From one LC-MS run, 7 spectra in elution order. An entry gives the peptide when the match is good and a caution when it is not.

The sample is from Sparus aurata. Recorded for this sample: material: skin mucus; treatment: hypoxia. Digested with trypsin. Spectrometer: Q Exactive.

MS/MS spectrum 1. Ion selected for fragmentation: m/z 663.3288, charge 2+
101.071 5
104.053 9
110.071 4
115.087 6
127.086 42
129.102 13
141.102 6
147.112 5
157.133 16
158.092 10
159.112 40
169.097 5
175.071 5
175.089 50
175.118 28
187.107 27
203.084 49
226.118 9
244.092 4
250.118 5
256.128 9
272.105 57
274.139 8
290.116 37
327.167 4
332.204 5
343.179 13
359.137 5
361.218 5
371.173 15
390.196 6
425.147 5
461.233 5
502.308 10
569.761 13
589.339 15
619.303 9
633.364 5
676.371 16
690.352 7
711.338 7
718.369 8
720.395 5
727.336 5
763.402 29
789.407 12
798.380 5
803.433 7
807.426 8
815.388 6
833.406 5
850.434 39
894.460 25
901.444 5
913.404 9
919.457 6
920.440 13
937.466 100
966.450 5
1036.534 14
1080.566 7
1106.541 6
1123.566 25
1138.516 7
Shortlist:
1. AMSVSSSSSGIR[Deamidated]R, probability 90%
Mass error: +1.9 ppm
Protein match: Keratin 4 (LOC115583917, A0A671XAX9)
Order taken from the database: A1-M2, G10-I11
Peak annotations:
104.05,immonium M
158.09,y1-NH3
159.11,int(SV-CO)
169.10,int(SV-H2O)
175.07,int(SS)
175.09,a2
175.12,y1
187.11,int(SV)
203.08,b2
256.13,int(SVS-H2O)
272.11,b3-H2O
274.14,int(SVS)
290.12,b3
332.20,y2
371.17,b4-H2O
502.31,y4
589.34,y5
676.37,y6
763.40,y7
833.41,y8-NH3
850.43,y8
919.46,y9-H2O
920.44,y9-NH3
937.47,y9
1036.53,y10
1106.54,y11-NH3
1123.57,y11

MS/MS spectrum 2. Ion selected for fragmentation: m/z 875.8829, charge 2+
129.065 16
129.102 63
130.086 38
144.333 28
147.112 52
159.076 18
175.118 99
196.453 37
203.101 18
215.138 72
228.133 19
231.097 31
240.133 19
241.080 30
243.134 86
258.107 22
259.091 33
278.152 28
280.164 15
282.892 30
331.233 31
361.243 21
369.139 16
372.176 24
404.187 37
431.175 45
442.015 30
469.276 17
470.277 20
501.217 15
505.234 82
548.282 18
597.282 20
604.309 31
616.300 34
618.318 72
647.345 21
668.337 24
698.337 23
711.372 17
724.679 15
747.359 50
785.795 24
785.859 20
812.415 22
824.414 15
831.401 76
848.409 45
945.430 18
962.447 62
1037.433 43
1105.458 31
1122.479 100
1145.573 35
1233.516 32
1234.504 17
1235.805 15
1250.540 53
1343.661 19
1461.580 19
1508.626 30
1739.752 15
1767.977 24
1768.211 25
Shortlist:
1. LEEEQC[Carbamidomethyl]NTELTNDR, probability 99%
Mass error: +2.1 ppm
Protein match: Myosin-9 (MYH9, A0A671YF00)
Order taken from the database: L1-E2, N12-D13
Peak annotations:
175.12,y1
203.10,int(TE-CO)
215.14,a2
231.10,int(TE)
241.08,int(EE-H2O)
243.13,b2
258.11,int(EQ)
259.09,int(EE)
372.18,b3
404.19,y3
501.22,b4
505.23,y4
618.32,y5
747.36,y6
848.41,y7
945.43,y8-NH3
962.45,y8
1105.46,y9-NH3
1122.48,y9
1233.52,y10-NH3
1250.54,y10
1508.63,y12

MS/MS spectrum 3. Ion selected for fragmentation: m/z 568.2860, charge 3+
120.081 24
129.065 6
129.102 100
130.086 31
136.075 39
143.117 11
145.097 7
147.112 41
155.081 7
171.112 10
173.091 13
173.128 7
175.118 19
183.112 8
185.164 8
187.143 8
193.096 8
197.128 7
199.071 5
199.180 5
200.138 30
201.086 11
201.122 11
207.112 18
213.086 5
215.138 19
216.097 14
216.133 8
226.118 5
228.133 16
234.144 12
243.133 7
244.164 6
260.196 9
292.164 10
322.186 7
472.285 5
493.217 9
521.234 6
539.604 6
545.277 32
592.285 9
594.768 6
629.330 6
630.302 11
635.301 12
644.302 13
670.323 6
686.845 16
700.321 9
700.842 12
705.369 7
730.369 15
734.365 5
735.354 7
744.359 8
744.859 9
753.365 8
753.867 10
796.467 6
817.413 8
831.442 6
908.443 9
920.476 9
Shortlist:
1. QRQQEAEAELEELK via the M+2 peak, probability 75%
Peak annotations:
129.10,y1-H2O
130.09,y1-NH3
147.11,y1
260.20,y2
592.29,b10^2
670.32,b5
831.44,y7

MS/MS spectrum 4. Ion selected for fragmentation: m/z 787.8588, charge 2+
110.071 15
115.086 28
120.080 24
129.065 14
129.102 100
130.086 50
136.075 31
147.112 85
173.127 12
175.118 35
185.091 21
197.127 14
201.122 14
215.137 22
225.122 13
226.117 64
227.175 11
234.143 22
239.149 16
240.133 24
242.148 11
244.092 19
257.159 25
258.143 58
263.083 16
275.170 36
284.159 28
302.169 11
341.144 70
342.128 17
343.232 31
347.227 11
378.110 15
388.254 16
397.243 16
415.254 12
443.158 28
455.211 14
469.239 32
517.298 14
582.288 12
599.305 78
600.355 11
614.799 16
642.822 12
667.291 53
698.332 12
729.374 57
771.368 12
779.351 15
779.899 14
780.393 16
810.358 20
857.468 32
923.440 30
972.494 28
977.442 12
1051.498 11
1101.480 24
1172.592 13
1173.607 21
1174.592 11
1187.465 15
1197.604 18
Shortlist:
1. C[Pyro-carbamidomethyl]FSPQDKPDEIQK, probability 75%
Peak annotations:
120.08,immonium F
129.10,y1-H2O
130.09,y1-NH3
147.11,y1
257.16,y2-H2O
258.14,y2-NH3
263.08,a2
275.17,y2
341.14,int(PQD)
342.13,int(PDE)
378.11,b3
388.25,y3
455.21,int(PDEI)
469.24,int(PQDK)
517.30,y4
599.31,y10^2
642.82,y11^2
729.37,y6
779.35,prec-NH3^2
857.47,y7
972.49,y8
1187.47,b10
1197.60,y10

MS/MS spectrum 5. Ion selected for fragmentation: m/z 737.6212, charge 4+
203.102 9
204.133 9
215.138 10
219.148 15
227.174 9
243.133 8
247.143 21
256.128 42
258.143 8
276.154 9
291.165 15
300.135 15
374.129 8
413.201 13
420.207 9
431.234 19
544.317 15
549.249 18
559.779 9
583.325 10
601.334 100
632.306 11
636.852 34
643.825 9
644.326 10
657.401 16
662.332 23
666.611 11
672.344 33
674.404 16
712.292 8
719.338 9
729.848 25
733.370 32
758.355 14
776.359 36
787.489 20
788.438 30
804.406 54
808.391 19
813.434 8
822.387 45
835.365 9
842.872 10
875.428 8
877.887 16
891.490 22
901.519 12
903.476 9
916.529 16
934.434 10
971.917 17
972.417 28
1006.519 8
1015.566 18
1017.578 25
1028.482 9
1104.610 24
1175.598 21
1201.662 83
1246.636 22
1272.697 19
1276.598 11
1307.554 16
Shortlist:
1. SRDYTRPELPAGDGQPSLDPTVAAAFSK via the M+1 peak, probability 90%
Protein match: Polypyrimidine tract binding protein 2b (PTBP2, A0A671X158)
Order taken from the database: S1-L9, P10-A11, G12-D13, P16-L18, P20-K28
Peak annotations:
559.78,b9^2
643.83,b11^2
644.33,b11^2+i
729.85,b13^2
758.36,b14^2
822.39,b15^2
891.49,y9
1006.52,y10
1028.48,b19^2

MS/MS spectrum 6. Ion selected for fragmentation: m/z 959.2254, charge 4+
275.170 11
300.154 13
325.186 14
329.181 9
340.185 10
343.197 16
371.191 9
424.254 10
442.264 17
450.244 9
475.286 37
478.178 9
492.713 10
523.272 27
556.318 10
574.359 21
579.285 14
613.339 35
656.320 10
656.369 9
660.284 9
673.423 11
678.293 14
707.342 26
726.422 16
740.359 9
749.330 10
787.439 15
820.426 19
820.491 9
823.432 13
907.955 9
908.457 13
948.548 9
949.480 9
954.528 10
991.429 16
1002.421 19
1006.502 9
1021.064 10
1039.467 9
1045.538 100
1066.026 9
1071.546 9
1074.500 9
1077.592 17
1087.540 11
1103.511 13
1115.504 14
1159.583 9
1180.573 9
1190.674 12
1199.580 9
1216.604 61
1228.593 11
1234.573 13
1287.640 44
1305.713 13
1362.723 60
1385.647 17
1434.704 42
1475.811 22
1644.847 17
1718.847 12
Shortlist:
1. SMMQSLAQNPELASQVLMNNPLFAGNPQLQEQFR via the M+2 peak, probability 65%
2. SMMQSLAQNPELASQVLMNN[Deamidated]PLFAGNPQLQEQFR via the M+1 peak, probability 10%
3. SMMQSLAQNPELASQVLMN[Deamidated]NPLFAGNPQLQEQFR via the M+1 peak, probability 10%
Protein match: Ubiquilin-4 (UBQLN4, A0A671V679)
Peak annotations (best match):
325.19,int(NPL)
329.18,int(QSL)
340.19,int(PEL)
371.19,int(LQE)
450.24,y3
478.18,b4
523.27,y8^2
579.29,y4
660.28,b6-H2O
678.29,b6
707.34,y5
749.33,b7
820.43,y6
991.43,b9
1045.54,y8
1159.58,y9
1199.58,y10-NH3
1216.60,y10
1287.64,y11
1434.70,y12
1644.85,y14

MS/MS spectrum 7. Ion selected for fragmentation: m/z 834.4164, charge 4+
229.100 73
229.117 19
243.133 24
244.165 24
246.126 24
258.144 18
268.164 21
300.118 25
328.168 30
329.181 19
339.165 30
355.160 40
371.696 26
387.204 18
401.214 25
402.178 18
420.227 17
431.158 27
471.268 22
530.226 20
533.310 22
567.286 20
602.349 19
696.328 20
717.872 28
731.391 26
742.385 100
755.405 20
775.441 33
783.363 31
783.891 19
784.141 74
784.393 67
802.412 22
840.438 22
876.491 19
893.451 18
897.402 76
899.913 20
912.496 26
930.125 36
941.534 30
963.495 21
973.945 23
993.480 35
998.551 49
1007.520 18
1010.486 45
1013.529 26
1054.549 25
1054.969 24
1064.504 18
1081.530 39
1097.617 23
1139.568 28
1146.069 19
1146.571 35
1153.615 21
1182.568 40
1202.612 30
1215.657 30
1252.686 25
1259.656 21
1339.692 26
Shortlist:
1. SDPMVQC[Carbamidomethyl]IIEESGEHIVAGAGELHLEIC[Carbamidomethyl]LK, probability 90%
Mass error: +9.6 ppm
Protein match: Elongation factor 2 (EEF2, A0A671UK57)
Order taken from the database: S1-D2, Q6-I8, E10-I16, V17-A18, G19-L23, L25-E26, C28-K30
Peak annotations:
300.12,b3
420.23,y3
431.16,b4
530.23,b5
533.31,y4
755.41,y14^2
775.44,y6
783.89,y28^4
912.50,y7
1146.07,y21^2
1146.57,y21^2+i
1202.61,y22^2
1339.69,y12